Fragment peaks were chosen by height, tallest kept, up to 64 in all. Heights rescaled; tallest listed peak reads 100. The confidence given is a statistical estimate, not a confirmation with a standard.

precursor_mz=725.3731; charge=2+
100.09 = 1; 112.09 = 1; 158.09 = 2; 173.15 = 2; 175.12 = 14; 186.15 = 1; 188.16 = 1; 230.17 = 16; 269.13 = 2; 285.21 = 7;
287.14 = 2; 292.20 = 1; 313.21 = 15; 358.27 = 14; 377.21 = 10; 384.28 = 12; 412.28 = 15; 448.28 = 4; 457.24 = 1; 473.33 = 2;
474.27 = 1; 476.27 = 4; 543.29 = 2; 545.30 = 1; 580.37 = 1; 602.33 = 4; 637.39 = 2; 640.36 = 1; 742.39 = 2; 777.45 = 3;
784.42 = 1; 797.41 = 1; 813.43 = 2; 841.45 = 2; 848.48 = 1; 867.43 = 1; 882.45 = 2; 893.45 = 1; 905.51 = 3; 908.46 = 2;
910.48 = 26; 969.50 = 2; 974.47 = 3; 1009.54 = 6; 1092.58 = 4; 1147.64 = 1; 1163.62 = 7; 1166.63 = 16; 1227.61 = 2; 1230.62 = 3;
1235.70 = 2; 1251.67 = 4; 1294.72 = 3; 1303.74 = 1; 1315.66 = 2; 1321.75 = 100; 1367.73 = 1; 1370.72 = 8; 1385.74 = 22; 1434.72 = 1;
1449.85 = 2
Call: (+229.16)-M(+15.99)VPAGM(+15.99)GAGLER, 90%
Chemical formula: C57[13C]4H105N16[15N]O19S2
Monoisotopic mass: 1448.7319 Da
Precursor error: -0.1 ppm
Matched intensity: 32%
Bonds covered: 6 of 11
Protein's organism: Homo sapiens
Observed mass: 1448.732 Da
Residues whose order the peaks leave open: P3-M6, G9-E11
Ions assigned: y_1 175.12; y_4 474.27; y_5 545.30; y_6 602.33; y_10 974.47; b_1 377.21; b_2 476.27; y_1-NH3 158.09; y_2-NH3 287.14; y_4-NH3 457.24; y_8-CH4SO 742.39; y_9-CH4SO 813.43; y_10-CH4SO 910.48; y_11-CH4SO 1009.54; b_2-CH4SO 412.28; b_4-CH4SO 580.37; b_5-CH4SO 637.39; b_6-CH4SO 784.42; b_7-CH4SO 841.45; b_9-CH4SO 969.50; a_2 448.28; R-NH3 immonium 112.09; cleaved tag 230.17

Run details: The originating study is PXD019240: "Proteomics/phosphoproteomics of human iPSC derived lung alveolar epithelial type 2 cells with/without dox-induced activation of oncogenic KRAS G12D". Source organism: Homo sapiens. Recorded for this sample: strain: iPSC line with NKX2-1 GFP and SFTPC tdTomato reporters; material: iPSC-derived alveolar epithelial type 2 cells; genotype: doxycycline-inducible KRAS G12D in AAVS1; extract: whole proteome; tmt mix: doxycycline vs vehicle. The sample was digested using trypsin. Tandem mass spectra were obtained on Q Exactive HF-X. Multiply charged fragments may be listed at their singly charged m/z, since the data were charge-deconvoluted.